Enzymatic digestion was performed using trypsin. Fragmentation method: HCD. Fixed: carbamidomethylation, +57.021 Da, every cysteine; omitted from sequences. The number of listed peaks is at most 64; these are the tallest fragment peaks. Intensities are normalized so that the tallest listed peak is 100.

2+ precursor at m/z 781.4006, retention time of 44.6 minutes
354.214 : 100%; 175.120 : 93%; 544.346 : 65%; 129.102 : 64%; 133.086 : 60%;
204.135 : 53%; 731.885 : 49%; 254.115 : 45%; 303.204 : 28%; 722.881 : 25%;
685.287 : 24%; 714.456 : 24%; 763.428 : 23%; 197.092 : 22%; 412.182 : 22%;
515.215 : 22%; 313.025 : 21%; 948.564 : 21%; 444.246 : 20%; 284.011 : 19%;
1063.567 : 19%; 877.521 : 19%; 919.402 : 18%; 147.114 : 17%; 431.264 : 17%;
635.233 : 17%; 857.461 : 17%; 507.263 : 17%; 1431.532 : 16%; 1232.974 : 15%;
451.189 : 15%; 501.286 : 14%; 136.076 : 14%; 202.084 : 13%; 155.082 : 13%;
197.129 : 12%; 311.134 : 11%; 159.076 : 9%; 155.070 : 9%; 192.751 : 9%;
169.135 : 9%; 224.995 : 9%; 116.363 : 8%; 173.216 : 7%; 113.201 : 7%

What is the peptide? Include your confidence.
(ac)-GPGGTSDAYAVIQVGK (99%)

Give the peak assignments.
y(1)-18	129.102
Imm-Y	136.076
y(1)	147.114
PG internal	155.082
GT internal	159.076
b(2)	197.092
y(2)	204.135
b(3)	254.115
y(3)	303.204
b(4)	311.134
b(5)	412.182
y(4)	431.264
PGGTSD internal	515.215
y(5)	544.346
b(8)	685.287
y(7)	714.456
y(15)-18^2	722.881
y(15)^2	731.885
y(8)	877.521
y(9)	948.564
y(10)	1063.567

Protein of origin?
Rab11 family-interacting protein 1 (RAB11FIP1, Q6WKZ4), residues 34 to 49.

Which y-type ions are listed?
y1, y2, y3, y4, y5, y7, y8, y9, y10 and y15.